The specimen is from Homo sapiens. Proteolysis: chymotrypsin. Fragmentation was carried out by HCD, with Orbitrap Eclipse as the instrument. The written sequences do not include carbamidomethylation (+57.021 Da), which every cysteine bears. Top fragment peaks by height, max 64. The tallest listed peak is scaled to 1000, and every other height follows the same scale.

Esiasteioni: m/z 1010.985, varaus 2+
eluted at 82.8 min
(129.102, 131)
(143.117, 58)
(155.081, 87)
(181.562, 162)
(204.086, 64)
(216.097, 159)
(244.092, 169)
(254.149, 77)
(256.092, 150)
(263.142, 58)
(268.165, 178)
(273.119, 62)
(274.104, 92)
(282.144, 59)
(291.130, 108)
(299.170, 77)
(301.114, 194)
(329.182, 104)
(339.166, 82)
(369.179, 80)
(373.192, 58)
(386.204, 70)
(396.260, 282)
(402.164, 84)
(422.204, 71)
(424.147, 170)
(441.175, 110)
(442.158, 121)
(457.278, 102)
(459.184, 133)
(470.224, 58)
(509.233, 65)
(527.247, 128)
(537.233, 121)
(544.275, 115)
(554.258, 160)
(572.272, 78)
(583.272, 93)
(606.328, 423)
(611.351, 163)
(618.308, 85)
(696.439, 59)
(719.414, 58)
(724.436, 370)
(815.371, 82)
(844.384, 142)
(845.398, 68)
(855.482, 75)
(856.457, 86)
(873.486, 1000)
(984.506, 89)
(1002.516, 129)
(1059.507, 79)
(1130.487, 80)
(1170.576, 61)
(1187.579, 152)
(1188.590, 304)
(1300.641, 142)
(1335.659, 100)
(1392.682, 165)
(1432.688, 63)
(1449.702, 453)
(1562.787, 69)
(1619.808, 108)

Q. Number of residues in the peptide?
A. 20 residues.

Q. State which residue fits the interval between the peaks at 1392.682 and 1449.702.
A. Measured gap 57.020 versus residue mass 57.021: a match to glycine (G).

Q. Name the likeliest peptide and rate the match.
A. GTDQGIGGFGEEPGIKSQLM 99%

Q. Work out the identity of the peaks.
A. internal-PG at 155.081, internal-SQ at 216.097, internal-DQ at 244.092, b3-H2O at 256.092, y2 at 263.142, internal-PGI at 268.165, b3 at 274.104, internal-QGI at 299.170, internal-DQG at 301.114, internal-SQL at 329.182, y3-H2O at 373.192, internal-PGIK at 396.260, b4 at 402.164, b5-H2O at 441.175, b5-NH3 at 442.158, internal-IKSQ at 457.278, b5 at 459.184, a6 at 544.275, b6-H2O at 554.258, b6 at 572.272, y5 at 606.328, internal-PGIKSQ at 611.351, y6 at 719.414, b9-H2O at 815.371, y8-H2O at 855.482, y8-NH3 at 856.457, y8 at 873.486, y11-H2O at 1170.576, y11 at 1188.590, y12 at 1335.659, y13 at 1392.682, y14-NH3 at 1432.688, y14 at 1449.702, y15 at 1562.787, y16 at 1619.808

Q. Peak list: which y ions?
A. y2, y5, y6, y8, y11, y12, y13, y14, y15 and y16.